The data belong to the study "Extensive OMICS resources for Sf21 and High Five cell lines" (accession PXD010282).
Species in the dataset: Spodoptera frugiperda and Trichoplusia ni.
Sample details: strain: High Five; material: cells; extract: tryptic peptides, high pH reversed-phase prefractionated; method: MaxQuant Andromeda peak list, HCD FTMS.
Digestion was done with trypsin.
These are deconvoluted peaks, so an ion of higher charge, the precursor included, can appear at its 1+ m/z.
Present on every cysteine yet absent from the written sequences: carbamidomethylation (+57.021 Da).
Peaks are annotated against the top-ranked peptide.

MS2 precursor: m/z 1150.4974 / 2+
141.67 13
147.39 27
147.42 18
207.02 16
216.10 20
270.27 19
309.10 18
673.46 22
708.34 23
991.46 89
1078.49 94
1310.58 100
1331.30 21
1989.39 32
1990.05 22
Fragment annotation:
| m/z | ion |
|---|---|
| 1310.58 | y12 |
| 1078.49 | y10 |
| 991.46 | y9 |
| 708.34 | y6 |
| 216.10 | b2 |
Candidates, best first:
  SQPTNDSM(+15.99)LTMSPADANYQGR - 90%
Mods: oxidation on M8 | Molecular formula: C92H146N28O37S2 | Calculated mass: 2298.9845 Da | Precursor error: -1.9 ppm | Share of listed intensity explained: 61% | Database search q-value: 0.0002 | Source protein: Nuclear pore complex protein Nup154 (LOC113504413, A0A7E5WNZ7) | Location: 970-990 | Neutral mass: 2298.980 Da